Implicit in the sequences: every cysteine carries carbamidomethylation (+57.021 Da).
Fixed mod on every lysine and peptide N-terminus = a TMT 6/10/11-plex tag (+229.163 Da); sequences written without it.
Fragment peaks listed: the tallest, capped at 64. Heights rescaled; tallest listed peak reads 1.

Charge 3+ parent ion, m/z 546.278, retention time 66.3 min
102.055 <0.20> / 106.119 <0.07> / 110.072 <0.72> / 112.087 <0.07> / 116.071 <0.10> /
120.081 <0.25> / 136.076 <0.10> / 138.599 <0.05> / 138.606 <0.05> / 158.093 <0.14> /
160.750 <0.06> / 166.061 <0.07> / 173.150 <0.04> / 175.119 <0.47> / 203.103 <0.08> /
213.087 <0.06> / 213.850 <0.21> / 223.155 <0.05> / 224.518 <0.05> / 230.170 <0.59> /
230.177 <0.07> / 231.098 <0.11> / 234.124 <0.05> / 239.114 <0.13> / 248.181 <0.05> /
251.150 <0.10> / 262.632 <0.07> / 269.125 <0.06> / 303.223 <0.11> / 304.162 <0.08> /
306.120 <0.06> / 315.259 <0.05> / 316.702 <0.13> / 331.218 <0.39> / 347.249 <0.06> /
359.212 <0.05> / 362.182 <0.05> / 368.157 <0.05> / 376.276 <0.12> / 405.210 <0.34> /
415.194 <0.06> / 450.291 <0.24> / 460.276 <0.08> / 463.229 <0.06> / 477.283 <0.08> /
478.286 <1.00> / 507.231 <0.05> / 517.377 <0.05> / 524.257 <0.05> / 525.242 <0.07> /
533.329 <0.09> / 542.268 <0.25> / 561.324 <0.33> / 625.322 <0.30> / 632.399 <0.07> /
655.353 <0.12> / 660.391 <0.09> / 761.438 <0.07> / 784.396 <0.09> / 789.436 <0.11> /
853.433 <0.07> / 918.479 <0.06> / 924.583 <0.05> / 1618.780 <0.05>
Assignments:
* 175.119 = y1
* 304.162 = y2
* 405.210 = y3
* 542.268 = y4
* 655.353 = y5
* 784.396 = y6
* 331.218 = b1
* 478.286 = b2
* 625.322 = b3
* 853.433 = b5
* 158.093 = y1-NH3
* 524.257 = y4-H2O
* 525.242 = y4-NH3
* 262.632 = y4-H2O^2+
* 460.276 = b2-H2O
* 561.324 = b3-CH4SO
* 660.391 = b4-CH4SO
* 789.436 = b5-CH4SO
* 918.479 = b6-CH4SO
* 303.223 = a1
* 450.291 = a2
* 203.103 = int(TE-CO)
* 213.087 = int(TE-H2O)
* 223.155 = int(IH-CO)
* 231.098 = int(TE)
* 239.114 = int(HT)
* 251.150 = int(IH)
* 368.157 = int(HTE)
* 102.055 = immonium E
* 110.072 = immonium H
* 112.087 = immonium R-NH3
* 120.081 = immonium F
* 230.170 = intact tag
Peptide: TFM(+15.99)VEEIHTER
Match confidence: confident, 99%
Runners-up: none in contention
Modifications: oxidation on M3 | Chemical formula: C68[13C]4H114N17[15N]O23S | Intensity explained: 76% | Bond coverage: 9 of 10

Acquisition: The sample was obtained from Drosophila melanogaster. Sample details: material: whole embryos; time: 3-5 h after egg laying (post-MZT); extract: iPOND streptavidin pull-down of EdU-labelled nascent chromatin; multiplexed conditions: EdU pulse and thymidine chase replicates. enzyme=trypsin. Fragmentation by HCD.